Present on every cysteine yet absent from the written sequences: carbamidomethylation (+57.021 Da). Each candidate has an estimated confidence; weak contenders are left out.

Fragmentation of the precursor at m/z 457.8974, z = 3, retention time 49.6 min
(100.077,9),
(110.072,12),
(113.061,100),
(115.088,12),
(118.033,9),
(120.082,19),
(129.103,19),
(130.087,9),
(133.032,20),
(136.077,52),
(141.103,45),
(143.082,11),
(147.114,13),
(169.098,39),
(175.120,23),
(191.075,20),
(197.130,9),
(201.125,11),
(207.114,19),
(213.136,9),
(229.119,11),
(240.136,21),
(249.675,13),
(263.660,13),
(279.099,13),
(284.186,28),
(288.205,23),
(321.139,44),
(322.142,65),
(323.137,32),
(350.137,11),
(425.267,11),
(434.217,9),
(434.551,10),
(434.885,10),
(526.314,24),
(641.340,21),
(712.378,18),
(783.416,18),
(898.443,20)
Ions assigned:
* 175.120 = y1 +R
* 288.205 = y2 +L
* 425.267 = y3 +H
* 213.136 = y3 2+
* 526.314 = y4 +T
* 263.660 = y4 2+
* 641.340 = y5 +D
* 712.378 = y6 +A
* 783.416 = y7 +A
* 898.443 = y8 +D
* 434.217 = y12 3+
* 169.098 = b2 +AP
* 240.136 = b3 +A
* 141.103 = a2
* 115.088 = int AA-CO
* 143.082 = int AA
* 279.099 = int YD
* 350.137 = int AYD
* 110.072 = imm. H
* 136.077 = imm. Y
* 434.551 = y12 3+ 13C
* 434.885 = y12 3+ 13C2
Proposed peptide: APAAYDAADTHLR
Est. probability: 99%
Modified residues: none
Formula: C59H90N18O20
Calculated mass: 1370.6579 Da
Matched intensity: 49%
Protein: Guanidinoacetate N-methyltransferase (GAMT, Q14353)
Protein positions: 23-35
Protein's organism: Homo sapiens
Residues whose order the peaks leave open: A4-Y5

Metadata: The specimen is from Homo sapiens. The sample: method: Q Exactive, LC-MS/MS. Spectra were acquired by HCD fragmentation.